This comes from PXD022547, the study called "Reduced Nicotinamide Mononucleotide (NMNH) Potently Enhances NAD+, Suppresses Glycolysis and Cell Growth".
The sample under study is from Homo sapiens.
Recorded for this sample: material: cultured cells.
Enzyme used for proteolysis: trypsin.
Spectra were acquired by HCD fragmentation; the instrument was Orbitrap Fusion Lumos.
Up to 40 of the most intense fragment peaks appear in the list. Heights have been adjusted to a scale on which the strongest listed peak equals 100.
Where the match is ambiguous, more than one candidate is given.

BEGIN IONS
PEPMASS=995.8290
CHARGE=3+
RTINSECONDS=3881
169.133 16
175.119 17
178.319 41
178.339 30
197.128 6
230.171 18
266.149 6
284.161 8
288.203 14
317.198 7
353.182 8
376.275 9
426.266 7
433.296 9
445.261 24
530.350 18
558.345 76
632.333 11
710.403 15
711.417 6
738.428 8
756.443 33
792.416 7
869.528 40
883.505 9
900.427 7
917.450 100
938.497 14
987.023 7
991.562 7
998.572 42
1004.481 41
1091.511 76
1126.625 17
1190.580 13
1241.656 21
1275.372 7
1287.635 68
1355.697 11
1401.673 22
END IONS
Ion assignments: 175.12 y1+, 288.20 y2+, 632.33 y5+, 917.45 y8+, 1004.48 y9+, 1091.51 y10+, 1190.58 y11+, 1287.64 y12+, 1401.67 y13+, 317.20 b1+, 445.26 b2+, 558.35 b3+, 756.44 b5+, 869.53 b6+, 998.57 b7+, 1126.63 b8+, 1241.66 b9+, 1355.70 b11+, 900.43 y8-NH3+, 738.43 b5-H2O+, 530.35 a3+, 169.13 int. PV-CO, 197.13 int. PV, 266.15 int. PVS-H2O, 284.16 int. PVS, 230.17 intact tag
Matches:
1. (tmt)-SQLPTLEQDGGTQNPVSSPGMSQELR	99%
PTMs: a TMT 6/10/11-plex tag on the N-terminus
Formula: C121[13C]4H206N35[15N]O46S
Calculated monoisotopic mass: 2984.4712 Da
Mass error: -2.0 ppm
Explained intensity: 80%
Bonds covered: 18 of 25
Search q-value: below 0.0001
Source protein: Transcriptional coactivator YAP1 (YAP1, P46937)
Species: Homo sapiens
Neutral mass: 2984.465 Da